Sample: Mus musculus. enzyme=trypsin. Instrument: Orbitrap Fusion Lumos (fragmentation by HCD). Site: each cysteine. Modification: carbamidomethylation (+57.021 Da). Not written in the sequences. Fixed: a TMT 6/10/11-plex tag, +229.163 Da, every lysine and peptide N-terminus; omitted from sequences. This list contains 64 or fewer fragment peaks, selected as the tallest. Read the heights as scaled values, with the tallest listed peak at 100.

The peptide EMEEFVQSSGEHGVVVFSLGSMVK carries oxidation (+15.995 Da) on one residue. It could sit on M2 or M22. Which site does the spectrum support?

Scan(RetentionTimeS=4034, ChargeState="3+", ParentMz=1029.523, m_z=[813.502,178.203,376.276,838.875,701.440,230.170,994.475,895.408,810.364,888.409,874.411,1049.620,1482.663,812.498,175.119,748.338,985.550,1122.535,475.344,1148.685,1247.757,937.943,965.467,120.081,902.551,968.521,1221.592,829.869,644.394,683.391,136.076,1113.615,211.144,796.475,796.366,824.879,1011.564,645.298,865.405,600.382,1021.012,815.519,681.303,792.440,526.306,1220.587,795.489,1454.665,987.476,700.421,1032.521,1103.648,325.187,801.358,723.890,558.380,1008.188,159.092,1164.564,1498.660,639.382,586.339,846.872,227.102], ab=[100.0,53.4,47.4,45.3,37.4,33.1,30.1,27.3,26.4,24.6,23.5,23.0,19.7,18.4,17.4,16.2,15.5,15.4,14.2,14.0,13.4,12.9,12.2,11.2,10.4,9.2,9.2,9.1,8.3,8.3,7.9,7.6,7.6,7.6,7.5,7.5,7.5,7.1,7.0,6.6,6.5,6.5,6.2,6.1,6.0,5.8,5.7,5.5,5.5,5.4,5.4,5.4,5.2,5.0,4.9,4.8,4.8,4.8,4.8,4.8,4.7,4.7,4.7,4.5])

b13 2+ at 838.875, b5 at 895.408 and b6 at 994.475 can be matched with the modification on M22, but not with it on M2. The modification lies on M22, hence EMEEFVQSSGEHGVVVFSLGSM[Oxidation]VK.

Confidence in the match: very high, 99%
What each peak is: 376.276: y1, 838.875: b13 2+, 230.170: tag ion, 994.475: b6, 895.408: b5, 810.364: b12 2+, 888.409: b14 2+, 1049.620: y8-CH4SO, 1482.663: b11, 748.338: b4, 1122.535: b7, 475.344: y2, 1148.685: y9-CH4SO, 1247.757: y10-CH4SO, 937.943: b15 2+, 120.081: Imm-F, 902.551: y7-CH4SO, 829.869: b13-H2O 2+, 1113.615: y8, 815.519: y6-CH4SO, 1454.665: a11, 987.476: b16 2+, 801.358: b12-H2O 2+, 558.380: y3-CH4SO, 1008.188: parent-CH4SO 3+